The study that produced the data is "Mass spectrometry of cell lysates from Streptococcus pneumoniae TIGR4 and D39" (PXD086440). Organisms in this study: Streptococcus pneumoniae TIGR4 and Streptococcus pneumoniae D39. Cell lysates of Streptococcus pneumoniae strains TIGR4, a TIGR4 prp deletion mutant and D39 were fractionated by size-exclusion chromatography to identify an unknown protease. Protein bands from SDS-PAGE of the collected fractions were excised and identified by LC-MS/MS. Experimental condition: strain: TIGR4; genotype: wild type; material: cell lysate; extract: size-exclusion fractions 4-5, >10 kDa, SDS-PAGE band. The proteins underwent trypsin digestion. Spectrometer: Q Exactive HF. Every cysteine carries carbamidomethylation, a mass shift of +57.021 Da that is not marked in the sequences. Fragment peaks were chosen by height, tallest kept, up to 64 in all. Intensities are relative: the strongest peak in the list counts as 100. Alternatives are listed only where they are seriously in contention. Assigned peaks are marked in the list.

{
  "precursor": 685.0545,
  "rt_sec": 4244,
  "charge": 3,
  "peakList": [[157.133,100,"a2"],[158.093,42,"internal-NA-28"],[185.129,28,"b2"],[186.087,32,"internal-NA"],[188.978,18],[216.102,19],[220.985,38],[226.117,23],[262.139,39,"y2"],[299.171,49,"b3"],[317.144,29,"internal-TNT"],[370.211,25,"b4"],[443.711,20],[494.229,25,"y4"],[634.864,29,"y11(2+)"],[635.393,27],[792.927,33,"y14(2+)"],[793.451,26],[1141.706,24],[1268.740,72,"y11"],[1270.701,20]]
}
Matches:
1. AINAVTNTPIIRPVVTMDK	90%
PTMs: none
Chemical formula: C90H157N25O27S
Monoisotopic mass: 2052.1401 Da
Precursor mass error: +0.7 ppm
Explained intensity: 70%
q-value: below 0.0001
Source protein: Probable tRNA sulfurtransferase (thiI, Q04L36)
Protein's organism: Streptococcus pneumoniae
Order taken from the database: A1-I2, T6-T8, P9-V15, T16-M17, D18-K19